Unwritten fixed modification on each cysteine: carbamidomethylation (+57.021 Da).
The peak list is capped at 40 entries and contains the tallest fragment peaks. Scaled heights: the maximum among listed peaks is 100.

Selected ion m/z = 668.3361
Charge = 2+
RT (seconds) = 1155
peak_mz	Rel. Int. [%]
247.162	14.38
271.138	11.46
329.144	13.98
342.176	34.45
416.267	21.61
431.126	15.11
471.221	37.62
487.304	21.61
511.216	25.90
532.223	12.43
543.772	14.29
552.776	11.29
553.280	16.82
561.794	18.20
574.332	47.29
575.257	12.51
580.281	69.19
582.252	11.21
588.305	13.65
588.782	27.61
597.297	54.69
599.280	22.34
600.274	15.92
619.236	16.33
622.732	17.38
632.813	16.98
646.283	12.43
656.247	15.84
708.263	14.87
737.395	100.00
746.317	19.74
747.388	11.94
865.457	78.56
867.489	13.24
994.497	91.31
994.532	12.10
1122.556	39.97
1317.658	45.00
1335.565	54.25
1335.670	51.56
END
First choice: AAAQEQYSAAVAR [almost certain]
Modifications: none
Formula: C56H90N18O20
Calculated monoisotopic mass: 1334.6579 Da
Error: -0.2 ppm
Cleavages seen: 9 of 12
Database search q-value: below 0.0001
Observed mass: 1334.658 Da
Order taken from the database: A10-R13
Assignments: {"329.144": "int(AQE)", "342.176": "b4+", "416.267": "y4+", "471.221": "b5+", "487.304": "y5+", "552.776": "y10-H2O++", "574.332": "y6+", "582.252": "b6-NH3+", "588.782": "y11-NH3++", "597.297": "y11++", "599.280": "b6+", "632.813": "y12++", "737.395": "y7+", "865.457": "y8+", "994.497": "y9+", "1122.556": "y10+", "1335.670": "precursor+"}

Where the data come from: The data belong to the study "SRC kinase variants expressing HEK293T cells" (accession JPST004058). Species of origin: Homo sapiens. Experimental condition: strain: HEK293T; material: cell lysate; extract: TiO2 phosphopeptide enrichment. Protease: trypsin.